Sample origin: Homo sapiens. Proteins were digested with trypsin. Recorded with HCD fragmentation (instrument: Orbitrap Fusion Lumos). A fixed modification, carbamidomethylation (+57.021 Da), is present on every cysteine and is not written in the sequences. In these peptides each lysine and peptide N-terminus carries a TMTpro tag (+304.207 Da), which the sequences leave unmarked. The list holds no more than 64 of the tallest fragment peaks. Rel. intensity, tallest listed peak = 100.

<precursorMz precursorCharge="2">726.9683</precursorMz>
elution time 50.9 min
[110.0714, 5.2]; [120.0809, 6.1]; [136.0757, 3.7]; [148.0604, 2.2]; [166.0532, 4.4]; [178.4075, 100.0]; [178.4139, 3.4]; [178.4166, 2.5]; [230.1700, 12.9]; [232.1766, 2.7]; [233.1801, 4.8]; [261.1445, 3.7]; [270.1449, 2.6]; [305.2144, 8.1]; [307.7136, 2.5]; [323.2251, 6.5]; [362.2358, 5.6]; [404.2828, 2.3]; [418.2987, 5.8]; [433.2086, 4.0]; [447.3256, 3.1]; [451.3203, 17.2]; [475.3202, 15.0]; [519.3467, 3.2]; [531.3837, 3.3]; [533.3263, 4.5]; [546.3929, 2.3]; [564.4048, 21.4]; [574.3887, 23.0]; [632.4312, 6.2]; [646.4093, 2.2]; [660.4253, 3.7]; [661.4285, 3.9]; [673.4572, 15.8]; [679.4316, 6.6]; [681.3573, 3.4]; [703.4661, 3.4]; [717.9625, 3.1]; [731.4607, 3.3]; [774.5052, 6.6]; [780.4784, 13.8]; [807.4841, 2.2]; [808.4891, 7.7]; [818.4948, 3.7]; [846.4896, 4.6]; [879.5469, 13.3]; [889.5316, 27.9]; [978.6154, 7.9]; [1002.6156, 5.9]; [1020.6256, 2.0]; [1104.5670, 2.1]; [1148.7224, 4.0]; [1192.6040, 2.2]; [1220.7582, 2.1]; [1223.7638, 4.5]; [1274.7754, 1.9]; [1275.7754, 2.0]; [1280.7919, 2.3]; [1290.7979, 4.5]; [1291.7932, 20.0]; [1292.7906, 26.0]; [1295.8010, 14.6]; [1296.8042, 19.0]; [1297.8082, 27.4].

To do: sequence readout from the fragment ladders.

Precursor m/z 726.9683 at 2+ works out to 1451.922 Da neutral mass.

y series, reading in from the C-terminus, initial value water plus a proton (19.018):
y1 451.3203: +432.3025 = K(+304.21)
y2 564.4048: +113.0845 = L/I
y3 679.4316: +115.0268 = D
y4 780.4784: +101.0468 = T
y5 879.5469: +99.0685 = V
y6 978.6154: +99.0685 = V
Last y ion to whole peptide (MH+): 474.31 = maybe A + V, or G + L/I, after taking off the terminal +304.21; order not shown

Stepping through the b ions from the N-terminus, beginning from a proton (1.007):
b1 362.2358: +361.2285 = G with the terminal +304.21
b2 475.3202: +113.0844 = L/I
b3 574.3887: +99.0685 = V
b4 673.4572: +99.0685 = V
b5 774.5052: +101.0480 = T
b6 889.5316: +115.0264 = D
b7 1002.6156: +113.0840 = L/I
Delta (MH+ - H2O - last b): 432.30 = K(+304.21)

Record: peptide GLVVTDLK, matched; mass 1451.921 Da, calculated. The ladders do not distinguish L from I.

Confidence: very high, 99%
Marked peaks: 451.3203 = y1+; 564.4048 = y2+; 679.4316 = y3+; 780.4784 = y4+; 879.5469 = y5+; 978.6154 = y6+; 362.2358 = b1+; 475.3202 = b2+; 574.3887 = b3+; 673.4572 = b4+; 774.5052 = b5+; 889.5316 = b6+; 1002.6156 = b7+; 447.3256 = a2+; 546.3929 = a3+; 717.9625 = precursor-H2O++; 305.2144 = tag ion